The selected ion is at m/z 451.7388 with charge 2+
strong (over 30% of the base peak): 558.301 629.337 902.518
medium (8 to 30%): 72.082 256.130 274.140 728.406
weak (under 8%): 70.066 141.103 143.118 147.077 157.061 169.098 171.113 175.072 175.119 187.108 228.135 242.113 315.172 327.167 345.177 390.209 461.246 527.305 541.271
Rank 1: SSVAPASQR
Confidence: 0.99
Modified residues: none
Measured neutral mass: 901.463 Da
Peak labels: imm P at 70.07; imm V at 72.08; internal AP-CO at 141.10; internal VA-CO at 143.12; a2 at 147.08; b2-H2O at 157.06; internal AP at 169.10; internal VA at 171.11; b2 at 175.07; y1 at 175.12; internal SV at 187.11; b3-H2O at 256.13; b3 at 274.14; y6^2+ at 315.17; b4-H2O at 327.17; b4 at 345.18; y3 at 390.21; y4 at 461.25; y5-NH3 at 541.27; y5 at 558.30; y6 at 629.34; y7 at 728.41

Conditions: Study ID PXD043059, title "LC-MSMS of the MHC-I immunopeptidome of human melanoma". The sample derives from Homo sapiens. Sample details: extract: MHC class I immunoprecipitated peptides. Digestion enzyme: none used. Spectra were acquired on orbitrap.